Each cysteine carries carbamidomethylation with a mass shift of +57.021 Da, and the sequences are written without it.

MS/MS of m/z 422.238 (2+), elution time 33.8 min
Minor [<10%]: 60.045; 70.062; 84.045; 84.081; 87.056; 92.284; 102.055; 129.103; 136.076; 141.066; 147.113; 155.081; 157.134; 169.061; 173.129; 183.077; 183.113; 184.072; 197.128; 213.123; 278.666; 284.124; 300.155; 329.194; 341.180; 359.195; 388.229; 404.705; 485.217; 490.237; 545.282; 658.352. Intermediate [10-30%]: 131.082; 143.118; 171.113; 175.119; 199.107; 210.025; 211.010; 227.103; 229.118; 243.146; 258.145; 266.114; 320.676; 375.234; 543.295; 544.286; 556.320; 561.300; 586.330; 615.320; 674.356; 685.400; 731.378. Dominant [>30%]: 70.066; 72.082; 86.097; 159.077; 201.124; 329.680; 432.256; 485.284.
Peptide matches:
* SAVTPGGVR 0.95
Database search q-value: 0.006
Peak assignments:
m/z 70.066: Imm-P
m/z 72.082: Imm-V
m/z 485.284: y5
m/z 159.077: b2
m/z 131.082: a2
m/z 586.330: y6
m/z 175.119: y1
m/z 243.146: y5(2+)
m/z 685.400: y7
m/z 258.145: b3
m/z 141.066: b2-H2O
m/z 341.180: b4-H2O
m/z 359.195: b4
m/z 388.229: y4
m/z 60.045: a1

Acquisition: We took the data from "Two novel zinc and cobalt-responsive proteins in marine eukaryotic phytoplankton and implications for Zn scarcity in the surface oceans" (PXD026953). Log-phase biomass pooled from duplicate cultures; SDS/HEPES lysis, DTT/iodoacetamide, magnetic bead (SP3-like) cleanup, overnight trypsin digestion; reverse-phase LC-MS/MS on a Q Exactive, technical triplicate injections, spectral counting. The digestion used trypsin. Acquisition was done on Q Exactive.